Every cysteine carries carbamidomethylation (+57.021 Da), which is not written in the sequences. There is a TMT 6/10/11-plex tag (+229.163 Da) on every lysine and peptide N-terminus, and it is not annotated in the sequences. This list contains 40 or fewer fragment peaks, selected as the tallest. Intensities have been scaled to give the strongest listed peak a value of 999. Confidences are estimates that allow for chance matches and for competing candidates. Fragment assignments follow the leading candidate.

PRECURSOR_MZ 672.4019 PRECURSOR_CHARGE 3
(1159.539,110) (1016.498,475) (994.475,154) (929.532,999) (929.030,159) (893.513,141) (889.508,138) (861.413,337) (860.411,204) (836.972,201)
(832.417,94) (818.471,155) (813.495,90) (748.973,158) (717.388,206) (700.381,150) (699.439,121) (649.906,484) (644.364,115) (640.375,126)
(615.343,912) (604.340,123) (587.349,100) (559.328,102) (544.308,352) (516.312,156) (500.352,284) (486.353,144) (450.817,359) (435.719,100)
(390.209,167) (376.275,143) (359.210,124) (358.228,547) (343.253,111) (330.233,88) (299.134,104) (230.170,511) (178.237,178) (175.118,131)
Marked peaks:
m/z 175.12: y1 +R
m/z 390.21: y4 +GSA
m/z 717.39: y7 +VVE
m/z 832.42: y8 +D
m/z 1016.50: y10 +PS
m/z 836.97: y14^2
m/z 343.25: b1 +L
m/z 450.82: b4^2 +SLK
m/z 500.35: b5^2 +V
m/z 649.91: b8^2 +PSD
m/z 699.44: b9^2 +V
m/z 748.97: b10^2 +V
m/z 813.50: b11^2 +E
m/z 230.17: cleaved tag
Hits:
* LSLKVPSDVVEGSAR (prob. 0.99)
Modified residues: only the fixed ones
Chemical formula: C83[13C]8H157N21[15N]2O27
Theoretical neutral mass: 2014.1828 Da
Bond coverage: 9 of 14
Species: Felis catus
Neutral mass: 2014.184 Da
Residues the ladder does not order: S2-K4, P6-S7, G12-A14

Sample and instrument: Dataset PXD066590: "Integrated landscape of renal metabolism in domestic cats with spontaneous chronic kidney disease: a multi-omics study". The material is from Felis catus. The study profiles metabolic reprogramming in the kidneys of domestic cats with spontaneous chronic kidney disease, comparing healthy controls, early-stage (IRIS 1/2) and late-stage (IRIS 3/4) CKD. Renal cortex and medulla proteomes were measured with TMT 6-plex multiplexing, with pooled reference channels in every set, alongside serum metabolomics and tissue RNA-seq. Experimental condition: material: kidney medulla. Protease: trypsin. The instrument used was Orbitrap Fusion Lumos.